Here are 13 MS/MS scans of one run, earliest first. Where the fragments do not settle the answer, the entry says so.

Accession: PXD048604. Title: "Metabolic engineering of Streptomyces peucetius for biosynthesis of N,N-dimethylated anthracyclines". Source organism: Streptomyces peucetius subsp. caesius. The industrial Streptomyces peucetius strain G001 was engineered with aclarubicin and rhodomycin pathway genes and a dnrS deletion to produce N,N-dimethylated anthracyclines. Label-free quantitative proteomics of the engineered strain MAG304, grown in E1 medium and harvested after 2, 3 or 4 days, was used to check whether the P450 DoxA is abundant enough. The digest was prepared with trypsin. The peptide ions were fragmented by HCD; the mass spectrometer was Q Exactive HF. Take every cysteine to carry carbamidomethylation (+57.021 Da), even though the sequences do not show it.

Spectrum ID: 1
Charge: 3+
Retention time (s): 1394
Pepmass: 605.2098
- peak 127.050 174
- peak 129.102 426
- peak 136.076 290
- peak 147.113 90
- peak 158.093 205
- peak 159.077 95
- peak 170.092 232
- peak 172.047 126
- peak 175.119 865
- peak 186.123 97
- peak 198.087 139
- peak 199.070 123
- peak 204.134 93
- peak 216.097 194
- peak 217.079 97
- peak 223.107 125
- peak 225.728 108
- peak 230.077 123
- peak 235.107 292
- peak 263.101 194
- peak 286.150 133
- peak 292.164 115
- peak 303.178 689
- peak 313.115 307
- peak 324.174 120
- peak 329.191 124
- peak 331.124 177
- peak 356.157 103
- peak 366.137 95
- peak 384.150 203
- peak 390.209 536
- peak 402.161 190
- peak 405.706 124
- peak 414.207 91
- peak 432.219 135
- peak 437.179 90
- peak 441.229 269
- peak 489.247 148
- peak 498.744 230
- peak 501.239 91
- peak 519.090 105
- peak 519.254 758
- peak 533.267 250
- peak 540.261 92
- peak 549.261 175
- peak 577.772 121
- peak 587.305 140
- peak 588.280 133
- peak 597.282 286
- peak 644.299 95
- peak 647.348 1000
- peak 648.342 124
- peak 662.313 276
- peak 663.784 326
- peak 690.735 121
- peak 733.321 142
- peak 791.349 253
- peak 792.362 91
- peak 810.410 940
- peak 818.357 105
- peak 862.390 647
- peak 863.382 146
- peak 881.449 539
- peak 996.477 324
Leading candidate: unknown

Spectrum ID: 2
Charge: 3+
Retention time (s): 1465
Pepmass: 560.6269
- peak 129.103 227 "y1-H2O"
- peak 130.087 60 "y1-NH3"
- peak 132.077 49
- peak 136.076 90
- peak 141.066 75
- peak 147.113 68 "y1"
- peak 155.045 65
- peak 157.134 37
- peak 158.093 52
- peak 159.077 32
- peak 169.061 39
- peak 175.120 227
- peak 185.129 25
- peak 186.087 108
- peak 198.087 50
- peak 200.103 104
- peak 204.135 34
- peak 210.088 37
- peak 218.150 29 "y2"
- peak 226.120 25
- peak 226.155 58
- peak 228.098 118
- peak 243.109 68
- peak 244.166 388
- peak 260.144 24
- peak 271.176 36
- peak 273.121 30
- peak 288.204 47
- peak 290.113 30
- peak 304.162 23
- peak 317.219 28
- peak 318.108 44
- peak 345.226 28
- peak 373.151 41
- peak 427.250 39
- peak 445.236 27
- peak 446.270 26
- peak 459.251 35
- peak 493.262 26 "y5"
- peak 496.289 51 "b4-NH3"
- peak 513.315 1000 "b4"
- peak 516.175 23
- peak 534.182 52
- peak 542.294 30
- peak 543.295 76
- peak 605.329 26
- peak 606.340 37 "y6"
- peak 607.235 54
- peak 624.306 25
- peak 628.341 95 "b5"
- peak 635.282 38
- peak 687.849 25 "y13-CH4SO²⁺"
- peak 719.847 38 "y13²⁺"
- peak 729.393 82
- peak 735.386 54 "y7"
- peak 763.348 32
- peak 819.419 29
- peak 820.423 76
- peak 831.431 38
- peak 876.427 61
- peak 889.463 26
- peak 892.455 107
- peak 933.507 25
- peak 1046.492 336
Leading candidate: LKDRDM[+15.9949]GIELSSTAK (confidence 99%)

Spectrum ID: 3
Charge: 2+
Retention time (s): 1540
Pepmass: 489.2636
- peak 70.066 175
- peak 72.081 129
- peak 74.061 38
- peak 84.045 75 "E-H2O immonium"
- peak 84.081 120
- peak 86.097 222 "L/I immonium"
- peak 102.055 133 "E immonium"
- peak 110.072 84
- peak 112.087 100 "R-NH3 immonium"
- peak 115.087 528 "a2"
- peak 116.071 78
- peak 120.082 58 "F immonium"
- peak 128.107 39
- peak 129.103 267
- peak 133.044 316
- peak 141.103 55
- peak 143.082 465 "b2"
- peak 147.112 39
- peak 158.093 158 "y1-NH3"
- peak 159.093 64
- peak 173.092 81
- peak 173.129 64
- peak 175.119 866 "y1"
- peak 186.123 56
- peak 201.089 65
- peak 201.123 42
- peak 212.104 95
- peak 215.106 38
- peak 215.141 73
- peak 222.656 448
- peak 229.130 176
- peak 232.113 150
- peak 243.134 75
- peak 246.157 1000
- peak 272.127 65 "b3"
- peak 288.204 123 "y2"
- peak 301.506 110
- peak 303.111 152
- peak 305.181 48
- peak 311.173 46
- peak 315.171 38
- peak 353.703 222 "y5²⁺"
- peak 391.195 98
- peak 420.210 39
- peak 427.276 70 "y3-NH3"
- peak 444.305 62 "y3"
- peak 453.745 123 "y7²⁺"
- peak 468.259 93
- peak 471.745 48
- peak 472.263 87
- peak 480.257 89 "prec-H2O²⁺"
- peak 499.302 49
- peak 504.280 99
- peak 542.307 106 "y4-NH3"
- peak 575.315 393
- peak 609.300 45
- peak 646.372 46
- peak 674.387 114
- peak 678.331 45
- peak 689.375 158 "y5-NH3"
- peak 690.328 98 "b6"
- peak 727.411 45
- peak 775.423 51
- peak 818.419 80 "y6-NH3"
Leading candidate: AAEFDRIR (confidence 90%)
Another precursor seems to contribute: AACVALTDR (2+), giving b3 303.111, y3 391.195, y4 504.280, y5 575.315, y6 674.387

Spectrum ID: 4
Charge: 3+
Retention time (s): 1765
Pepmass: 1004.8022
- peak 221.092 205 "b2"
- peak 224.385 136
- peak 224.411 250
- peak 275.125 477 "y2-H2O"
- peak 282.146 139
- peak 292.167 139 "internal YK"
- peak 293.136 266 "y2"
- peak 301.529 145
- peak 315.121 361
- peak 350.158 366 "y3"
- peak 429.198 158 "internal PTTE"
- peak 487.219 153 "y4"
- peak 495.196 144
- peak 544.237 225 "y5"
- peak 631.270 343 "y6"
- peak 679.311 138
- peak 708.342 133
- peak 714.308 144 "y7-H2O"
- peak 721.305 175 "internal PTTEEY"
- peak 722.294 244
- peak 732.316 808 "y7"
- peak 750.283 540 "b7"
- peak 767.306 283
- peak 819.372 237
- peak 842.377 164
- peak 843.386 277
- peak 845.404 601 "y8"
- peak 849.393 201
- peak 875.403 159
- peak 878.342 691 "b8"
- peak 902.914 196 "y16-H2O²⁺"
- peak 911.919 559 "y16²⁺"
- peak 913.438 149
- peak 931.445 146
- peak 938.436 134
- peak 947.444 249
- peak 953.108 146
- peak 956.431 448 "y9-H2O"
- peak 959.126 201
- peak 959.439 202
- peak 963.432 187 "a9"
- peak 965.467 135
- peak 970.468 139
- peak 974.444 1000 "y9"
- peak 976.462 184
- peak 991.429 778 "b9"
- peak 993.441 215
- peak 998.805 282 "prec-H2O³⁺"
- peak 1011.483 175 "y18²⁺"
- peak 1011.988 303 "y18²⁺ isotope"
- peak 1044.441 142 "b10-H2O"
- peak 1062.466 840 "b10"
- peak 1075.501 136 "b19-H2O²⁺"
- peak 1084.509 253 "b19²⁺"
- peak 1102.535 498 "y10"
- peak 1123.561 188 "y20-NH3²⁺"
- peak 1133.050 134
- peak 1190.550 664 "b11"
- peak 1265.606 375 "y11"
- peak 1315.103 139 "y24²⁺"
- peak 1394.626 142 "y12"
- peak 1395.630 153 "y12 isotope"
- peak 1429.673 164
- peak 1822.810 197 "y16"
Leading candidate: GYYGGDHQIAKPTTEEYKEITSGHGHH (confidence 99%)

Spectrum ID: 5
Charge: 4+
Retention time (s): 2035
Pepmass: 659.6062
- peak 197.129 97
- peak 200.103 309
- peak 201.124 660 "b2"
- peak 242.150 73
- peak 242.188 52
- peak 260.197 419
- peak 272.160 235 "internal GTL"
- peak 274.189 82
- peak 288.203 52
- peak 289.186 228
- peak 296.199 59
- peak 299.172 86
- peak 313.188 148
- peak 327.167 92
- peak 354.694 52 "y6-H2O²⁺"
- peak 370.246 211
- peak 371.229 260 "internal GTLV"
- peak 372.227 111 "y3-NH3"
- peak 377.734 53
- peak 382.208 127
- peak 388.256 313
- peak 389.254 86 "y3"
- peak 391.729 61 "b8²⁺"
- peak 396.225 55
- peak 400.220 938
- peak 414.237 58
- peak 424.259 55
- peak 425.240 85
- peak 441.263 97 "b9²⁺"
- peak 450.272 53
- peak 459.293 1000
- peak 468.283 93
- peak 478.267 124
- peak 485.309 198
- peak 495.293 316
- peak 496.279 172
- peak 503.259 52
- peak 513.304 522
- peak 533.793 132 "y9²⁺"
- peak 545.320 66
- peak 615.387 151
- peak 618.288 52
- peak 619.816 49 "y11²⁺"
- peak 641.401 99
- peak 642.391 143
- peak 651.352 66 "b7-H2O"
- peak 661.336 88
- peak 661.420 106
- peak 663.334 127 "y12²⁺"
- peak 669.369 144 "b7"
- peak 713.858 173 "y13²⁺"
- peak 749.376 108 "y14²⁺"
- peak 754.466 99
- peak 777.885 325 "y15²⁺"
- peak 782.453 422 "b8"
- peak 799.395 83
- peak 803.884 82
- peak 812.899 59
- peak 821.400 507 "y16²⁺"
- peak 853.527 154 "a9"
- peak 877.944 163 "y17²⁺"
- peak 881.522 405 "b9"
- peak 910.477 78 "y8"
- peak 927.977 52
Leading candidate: SLRPGGTLVISGATSGDRPSHAELTR (confidence 70%); or SLRPGGTIVISGATSGDRPSHAELTR (confidence 25%)

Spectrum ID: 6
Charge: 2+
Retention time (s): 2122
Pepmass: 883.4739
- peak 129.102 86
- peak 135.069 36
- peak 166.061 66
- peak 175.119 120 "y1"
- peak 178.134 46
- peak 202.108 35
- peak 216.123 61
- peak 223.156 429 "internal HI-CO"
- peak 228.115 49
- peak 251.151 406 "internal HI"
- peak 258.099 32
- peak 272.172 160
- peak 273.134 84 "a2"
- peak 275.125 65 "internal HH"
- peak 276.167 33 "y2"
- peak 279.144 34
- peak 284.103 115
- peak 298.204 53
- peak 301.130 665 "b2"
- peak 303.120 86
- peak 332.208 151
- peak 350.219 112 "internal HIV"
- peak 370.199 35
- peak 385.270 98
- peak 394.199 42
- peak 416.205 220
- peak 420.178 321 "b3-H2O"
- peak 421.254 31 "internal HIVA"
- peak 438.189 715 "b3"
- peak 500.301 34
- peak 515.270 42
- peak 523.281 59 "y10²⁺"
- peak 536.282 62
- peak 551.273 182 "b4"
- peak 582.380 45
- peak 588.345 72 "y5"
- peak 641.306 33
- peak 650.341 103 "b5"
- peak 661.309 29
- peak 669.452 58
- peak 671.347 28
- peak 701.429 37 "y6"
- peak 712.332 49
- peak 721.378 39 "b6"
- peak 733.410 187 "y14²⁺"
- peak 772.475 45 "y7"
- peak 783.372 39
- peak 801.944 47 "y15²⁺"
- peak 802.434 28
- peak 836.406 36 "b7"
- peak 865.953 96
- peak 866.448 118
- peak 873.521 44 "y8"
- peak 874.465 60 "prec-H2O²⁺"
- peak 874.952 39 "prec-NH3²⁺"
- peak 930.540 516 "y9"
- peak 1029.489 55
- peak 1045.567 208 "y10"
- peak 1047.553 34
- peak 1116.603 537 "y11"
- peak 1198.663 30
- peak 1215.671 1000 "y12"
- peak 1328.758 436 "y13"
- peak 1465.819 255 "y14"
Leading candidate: YHHIVADGTAIAQITR (confidence 99%)

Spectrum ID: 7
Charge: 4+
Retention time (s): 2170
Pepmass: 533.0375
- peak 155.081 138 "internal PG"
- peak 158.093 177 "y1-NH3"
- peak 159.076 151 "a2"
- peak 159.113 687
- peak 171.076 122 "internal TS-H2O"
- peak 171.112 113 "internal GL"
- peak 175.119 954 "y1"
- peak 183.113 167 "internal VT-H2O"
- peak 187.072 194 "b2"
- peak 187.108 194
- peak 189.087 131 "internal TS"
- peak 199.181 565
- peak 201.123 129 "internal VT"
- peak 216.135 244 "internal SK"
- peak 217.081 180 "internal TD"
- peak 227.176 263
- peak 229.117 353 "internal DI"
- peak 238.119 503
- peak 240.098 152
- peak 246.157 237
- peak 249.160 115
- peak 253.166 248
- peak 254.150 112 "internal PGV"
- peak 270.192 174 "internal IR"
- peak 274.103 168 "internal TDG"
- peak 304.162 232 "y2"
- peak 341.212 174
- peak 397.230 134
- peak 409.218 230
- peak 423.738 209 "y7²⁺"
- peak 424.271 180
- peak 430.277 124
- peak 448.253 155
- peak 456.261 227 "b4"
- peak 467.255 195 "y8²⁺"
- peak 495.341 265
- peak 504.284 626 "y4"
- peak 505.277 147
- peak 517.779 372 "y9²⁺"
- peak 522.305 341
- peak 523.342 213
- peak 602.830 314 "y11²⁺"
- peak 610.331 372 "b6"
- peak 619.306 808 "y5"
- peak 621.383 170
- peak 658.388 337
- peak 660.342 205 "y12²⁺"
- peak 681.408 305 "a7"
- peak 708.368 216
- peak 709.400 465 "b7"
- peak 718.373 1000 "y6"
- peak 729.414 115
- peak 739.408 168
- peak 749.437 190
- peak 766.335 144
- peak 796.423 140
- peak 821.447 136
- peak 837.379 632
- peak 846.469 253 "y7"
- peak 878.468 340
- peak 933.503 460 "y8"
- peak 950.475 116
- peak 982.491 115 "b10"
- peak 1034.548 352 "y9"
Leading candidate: ADIRPGVTDGLTSKVDTVER (confidence 99%)

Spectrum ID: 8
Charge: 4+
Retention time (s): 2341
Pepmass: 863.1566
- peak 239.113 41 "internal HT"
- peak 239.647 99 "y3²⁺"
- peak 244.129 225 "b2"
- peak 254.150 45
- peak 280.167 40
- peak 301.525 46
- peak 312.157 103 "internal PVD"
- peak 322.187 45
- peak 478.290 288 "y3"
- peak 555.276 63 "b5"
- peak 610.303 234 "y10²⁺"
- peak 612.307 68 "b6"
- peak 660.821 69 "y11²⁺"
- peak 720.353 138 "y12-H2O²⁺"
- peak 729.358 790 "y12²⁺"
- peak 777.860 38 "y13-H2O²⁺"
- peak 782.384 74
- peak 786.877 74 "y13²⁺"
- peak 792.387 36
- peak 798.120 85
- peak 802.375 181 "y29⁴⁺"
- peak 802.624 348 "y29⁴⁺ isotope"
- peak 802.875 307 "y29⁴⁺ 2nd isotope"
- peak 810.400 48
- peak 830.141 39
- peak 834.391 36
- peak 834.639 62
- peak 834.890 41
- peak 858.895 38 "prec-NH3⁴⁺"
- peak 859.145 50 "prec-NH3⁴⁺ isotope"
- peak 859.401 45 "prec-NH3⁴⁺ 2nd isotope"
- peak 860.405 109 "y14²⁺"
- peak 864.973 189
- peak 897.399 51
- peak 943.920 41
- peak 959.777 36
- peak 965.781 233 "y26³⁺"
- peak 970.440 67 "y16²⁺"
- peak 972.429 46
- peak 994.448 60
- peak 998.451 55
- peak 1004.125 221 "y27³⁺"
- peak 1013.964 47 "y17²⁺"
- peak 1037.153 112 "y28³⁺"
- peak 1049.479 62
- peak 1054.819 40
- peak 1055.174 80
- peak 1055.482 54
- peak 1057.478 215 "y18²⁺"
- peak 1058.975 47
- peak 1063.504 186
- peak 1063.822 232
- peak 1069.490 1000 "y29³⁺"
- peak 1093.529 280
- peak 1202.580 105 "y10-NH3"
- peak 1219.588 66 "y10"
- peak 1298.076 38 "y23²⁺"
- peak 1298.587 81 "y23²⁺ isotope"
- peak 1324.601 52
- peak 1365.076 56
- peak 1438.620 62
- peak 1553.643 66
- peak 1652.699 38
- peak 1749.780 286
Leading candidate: DKPVDGSRPTPADSSGYFDHTPQNVGMDFRR (confidence 99%)

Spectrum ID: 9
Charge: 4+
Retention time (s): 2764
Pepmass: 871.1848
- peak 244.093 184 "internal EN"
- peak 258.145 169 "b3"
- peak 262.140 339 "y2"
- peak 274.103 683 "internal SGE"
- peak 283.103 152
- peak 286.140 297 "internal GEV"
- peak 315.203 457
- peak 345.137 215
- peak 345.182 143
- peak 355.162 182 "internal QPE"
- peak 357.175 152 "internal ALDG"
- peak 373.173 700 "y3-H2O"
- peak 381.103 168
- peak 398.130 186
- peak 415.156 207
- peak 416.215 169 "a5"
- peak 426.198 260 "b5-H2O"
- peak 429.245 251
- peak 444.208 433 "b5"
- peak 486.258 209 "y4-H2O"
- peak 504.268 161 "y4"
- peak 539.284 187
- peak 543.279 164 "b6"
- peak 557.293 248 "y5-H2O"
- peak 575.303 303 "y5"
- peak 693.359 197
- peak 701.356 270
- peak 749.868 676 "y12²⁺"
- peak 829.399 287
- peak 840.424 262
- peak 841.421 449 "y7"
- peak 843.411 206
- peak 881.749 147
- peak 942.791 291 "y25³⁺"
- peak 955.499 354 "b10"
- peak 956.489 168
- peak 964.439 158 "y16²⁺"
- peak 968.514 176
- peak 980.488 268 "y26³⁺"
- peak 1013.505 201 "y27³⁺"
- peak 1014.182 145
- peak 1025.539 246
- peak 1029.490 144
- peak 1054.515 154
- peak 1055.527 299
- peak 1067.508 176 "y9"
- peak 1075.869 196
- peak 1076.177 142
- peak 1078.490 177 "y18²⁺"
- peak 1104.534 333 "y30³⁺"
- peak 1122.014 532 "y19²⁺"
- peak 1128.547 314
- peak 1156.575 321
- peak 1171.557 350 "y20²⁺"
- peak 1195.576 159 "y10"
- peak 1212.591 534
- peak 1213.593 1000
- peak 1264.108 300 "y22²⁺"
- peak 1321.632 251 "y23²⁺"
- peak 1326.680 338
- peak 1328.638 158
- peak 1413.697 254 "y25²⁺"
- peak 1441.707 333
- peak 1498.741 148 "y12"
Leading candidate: VASGEVLALDGKVSLDENADFRQPEHEALEDK (confidence 50%); or VASGEVIALDGKVSLDENADFRQPEHEALEDK (confidence 50%)
Another precursor seems to contribute: GNQDLGTDVFTYNPAK (2+), giving y3 315.203, b4 415.156, y4 429.245, y6 693.359, y7 840.424, y11 1212.591

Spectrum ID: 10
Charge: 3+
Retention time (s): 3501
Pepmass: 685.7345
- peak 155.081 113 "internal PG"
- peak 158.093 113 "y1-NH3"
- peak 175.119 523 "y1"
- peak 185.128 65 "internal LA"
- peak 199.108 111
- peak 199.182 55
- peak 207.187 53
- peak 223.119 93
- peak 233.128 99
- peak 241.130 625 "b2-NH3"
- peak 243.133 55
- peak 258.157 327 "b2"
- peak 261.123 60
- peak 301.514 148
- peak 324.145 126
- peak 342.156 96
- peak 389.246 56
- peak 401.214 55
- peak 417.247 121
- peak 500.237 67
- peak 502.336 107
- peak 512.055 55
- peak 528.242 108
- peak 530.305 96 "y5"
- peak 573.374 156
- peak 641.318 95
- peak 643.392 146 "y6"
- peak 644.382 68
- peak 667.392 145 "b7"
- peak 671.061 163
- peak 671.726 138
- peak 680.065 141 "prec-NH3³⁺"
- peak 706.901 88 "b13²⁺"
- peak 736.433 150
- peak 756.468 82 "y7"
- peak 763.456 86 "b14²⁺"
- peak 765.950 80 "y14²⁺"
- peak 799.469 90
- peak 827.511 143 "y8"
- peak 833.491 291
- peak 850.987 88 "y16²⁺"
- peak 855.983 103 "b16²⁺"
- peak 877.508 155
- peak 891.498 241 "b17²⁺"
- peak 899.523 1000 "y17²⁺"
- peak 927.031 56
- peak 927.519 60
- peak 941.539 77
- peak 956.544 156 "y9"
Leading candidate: TRPGLAAYLREAILANAVR (confidence 99%)

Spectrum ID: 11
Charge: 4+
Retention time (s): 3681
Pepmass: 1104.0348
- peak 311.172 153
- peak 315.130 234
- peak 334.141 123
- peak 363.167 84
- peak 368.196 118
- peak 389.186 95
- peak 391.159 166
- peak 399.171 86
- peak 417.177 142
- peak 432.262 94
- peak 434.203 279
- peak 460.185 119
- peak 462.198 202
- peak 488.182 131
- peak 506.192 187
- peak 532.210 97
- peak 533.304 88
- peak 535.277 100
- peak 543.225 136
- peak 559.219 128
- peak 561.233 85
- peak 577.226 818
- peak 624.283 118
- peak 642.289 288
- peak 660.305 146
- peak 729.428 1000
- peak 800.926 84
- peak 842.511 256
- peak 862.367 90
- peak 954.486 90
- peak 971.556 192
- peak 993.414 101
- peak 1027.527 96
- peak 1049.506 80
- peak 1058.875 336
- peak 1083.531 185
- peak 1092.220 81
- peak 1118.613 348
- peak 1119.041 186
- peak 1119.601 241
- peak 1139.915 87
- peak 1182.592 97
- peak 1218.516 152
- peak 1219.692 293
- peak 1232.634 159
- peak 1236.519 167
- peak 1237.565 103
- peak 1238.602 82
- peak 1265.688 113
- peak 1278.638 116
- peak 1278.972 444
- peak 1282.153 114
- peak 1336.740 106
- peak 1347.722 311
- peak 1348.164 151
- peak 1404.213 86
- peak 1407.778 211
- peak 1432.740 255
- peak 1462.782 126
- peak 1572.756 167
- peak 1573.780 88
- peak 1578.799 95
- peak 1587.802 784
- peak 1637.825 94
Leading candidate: not identified

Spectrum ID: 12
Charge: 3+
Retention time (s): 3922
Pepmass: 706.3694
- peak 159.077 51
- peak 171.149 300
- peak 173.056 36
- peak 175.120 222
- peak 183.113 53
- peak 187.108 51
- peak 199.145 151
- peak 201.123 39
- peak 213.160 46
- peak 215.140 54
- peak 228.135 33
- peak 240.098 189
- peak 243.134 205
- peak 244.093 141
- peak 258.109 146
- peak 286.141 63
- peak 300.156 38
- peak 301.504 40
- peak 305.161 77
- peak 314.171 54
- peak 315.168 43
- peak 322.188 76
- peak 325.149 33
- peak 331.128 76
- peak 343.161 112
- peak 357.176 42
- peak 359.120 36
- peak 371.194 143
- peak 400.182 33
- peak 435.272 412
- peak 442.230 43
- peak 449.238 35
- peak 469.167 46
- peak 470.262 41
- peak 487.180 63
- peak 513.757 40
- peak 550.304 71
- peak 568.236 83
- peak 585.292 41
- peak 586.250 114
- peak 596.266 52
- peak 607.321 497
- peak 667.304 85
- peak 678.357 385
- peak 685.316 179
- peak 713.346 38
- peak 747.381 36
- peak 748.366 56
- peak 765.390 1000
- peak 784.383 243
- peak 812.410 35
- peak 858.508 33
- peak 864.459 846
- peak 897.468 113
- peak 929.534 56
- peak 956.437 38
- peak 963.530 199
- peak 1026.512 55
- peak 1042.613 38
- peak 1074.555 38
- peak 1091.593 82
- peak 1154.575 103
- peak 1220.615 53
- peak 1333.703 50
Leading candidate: no confident match
Part of the spectrum fits: VVDGAGNAVLEQVVSAGDIFR (3+), giving y1 175.120, b2 199.145, b3 314.171, y2 322.188, b4 371.194, y3 435.272, b5 442.230, y5 607.321, y6 678.357, y7 765.390, y8 864.459, y9 963.530, y12 1333.703

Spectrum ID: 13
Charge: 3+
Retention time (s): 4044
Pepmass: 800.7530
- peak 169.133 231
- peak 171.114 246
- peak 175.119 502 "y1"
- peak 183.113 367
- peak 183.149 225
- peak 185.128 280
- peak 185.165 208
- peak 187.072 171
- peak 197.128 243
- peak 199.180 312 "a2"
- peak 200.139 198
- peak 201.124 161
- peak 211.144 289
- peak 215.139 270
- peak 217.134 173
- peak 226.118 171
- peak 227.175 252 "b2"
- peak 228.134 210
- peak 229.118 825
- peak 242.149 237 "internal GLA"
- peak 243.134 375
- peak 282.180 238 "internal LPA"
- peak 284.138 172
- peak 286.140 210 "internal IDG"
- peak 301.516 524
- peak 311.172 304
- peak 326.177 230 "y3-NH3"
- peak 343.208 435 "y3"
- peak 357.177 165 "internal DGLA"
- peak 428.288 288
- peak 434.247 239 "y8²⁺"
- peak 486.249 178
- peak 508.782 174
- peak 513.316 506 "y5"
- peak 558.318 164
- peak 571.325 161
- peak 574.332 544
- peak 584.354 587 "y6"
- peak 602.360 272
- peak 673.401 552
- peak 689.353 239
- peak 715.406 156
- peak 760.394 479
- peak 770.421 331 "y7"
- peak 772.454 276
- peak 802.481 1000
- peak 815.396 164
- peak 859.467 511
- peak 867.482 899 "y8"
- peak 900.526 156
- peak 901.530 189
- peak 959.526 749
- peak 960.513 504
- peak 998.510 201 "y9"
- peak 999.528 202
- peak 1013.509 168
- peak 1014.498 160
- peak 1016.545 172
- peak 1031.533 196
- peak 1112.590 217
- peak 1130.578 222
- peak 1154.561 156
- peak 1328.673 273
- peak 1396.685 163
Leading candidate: LIDGLAQALGFSTDMPWAGLPAR (confidence 90%)